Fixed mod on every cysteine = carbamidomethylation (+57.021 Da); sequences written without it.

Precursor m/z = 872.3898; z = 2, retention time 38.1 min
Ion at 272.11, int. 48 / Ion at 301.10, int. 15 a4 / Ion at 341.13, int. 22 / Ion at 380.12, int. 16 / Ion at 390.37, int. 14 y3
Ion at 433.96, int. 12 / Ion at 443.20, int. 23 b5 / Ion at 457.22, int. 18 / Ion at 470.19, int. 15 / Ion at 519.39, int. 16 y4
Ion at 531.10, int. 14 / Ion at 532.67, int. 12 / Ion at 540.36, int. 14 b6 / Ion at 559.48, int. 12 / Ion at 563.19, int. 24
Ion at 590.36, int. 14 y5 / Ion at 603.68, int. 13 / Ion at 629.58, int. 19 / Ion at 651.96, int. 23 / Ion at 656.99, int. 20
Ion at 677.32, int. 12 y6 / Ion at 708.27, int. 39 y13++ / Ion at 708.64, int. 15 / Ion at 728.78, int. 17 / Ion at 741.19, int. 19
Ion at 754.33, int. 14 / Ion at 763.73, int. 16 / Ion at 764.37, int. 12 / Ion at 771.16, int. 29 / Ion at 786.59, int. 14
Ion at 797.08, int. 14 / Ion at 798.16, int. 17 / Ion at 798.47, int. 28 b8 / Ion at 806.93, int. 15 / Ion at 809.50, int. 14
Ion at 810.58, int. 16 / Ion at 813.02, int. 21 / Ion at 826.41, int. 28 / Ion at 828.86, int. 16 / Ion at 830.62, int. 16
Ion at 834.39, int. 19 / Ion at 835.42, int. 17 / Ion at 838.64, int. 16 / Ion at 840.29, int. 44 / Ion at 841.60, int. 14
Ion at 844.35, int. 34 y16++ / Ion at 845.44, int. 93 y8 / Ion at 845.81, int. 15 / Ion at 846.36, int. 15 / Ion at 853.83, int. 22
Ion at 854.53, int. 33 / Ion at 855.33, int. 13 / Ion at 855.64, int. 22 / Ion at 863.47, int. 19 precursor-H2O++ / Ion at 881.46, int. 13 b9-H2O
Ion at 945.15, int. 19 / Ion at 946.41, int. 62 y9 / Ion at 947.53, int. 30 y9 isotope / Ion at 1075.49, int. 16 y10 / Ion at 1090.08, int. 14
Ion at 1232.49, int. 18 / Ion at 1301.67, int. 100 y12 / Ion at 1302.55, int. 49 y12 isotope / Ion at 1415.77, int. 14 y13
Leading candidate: GGDVNPEETPASAEQSR (confidence 0.99)
Modified residues: none
Formula: C69H110N22O31
Monoisotopic mass: 1742.7707 Da
Taxon: Prymnesium parvum
Residues the ladder does not order: G2-V4, P10-A11, Q15-R17

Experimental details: Sample origin: Prymnesium parvum. Experimental condition: strain: 12B1; material: lyophilized cell pellet; extract: tryptic peptides (urea/SDS lysate). The digestion used trypsin. The peptide ions were fragmented by CID; the mass spectrometer was Orbitrap Fusion. Fragments were measured at unit resolution, so match them within 0.5 m/z.